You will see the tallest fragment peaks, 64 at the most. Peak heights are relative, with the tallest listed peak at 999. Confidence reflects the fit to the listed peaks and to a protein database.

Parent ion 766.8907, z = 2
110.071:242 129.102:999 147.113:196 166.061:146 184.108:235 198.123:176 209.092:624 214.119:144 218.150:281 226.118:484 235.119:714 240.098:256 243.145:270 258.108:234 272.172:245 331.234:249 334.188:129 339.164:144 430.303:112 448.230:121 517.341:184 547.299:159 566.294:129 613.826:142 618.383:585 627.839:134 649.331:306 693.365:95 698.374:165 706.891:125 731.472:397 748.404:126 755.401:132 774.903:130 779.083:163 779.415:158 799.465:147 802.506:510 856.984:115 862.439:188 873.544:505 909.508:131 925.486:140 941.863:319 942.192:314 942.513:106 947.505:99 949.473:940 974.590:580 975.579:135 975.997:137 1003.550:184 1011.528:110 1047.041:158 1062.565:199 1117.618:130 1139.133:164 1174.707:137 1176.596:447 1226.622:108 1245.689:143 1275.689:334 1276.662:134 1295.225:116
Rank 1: EQVNISNVTFEPR
ID confidence: 0.99
Also possible: -
Molecular formula: C66H105N19O23 | Error: +2.5 ppm | Intensity explained: 23% | Cleavages seen: 8 of 12 | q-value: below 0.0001 | Protein match: Carboxymuconolactone decarboxylase (Amuc_1806, B2UN13) | Residues: 152-164 | Measured neutral mass: 1531.767 Da | Order not fixed by the main ion series: E1-Q2, T9-E11, P12-R13
Peak assignments: 272.172 y2, 649.331 y5, 748.404 y6, 862.439 y7, 949.473 y8, 1062.565 y9, 1176.596 y10, 1275.689 y11, 258.108 b2, 693.365 y12-H2O^2, 240.098 b2-H2O, 339.164 b3-H2O, 566.294 b5-H2O
Likely interfering peptide: NKPHVNVGTIGHVDHGKTSLTAAITSVLAK/4 at m/z 767.18, with 147.113 y1, 218.150 y2, 243.145 b2, 331.234 y3, 430.303 y4, 618.383 y6, 731.472 y7, 802.506 y8, 873.544 y9, 947.505 b9, 974.590 y10, 1117.618 b11, 1174.707 y12

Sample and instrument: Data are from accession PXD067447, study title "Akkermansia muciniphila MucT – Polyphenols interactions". The origin of the sample is Akkermansia muciniphila ATCC BAA-835. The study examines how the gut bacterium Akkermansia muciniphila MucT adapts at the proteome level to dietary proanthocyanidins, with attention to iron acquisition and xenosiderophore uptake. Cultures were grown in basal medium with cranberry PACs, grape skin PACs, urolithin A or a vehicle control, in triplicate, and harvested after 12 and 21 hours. The protease used was trypsin. Mass spectrometer: Orbitrap Exploris 480. Fragmentation method: HCD.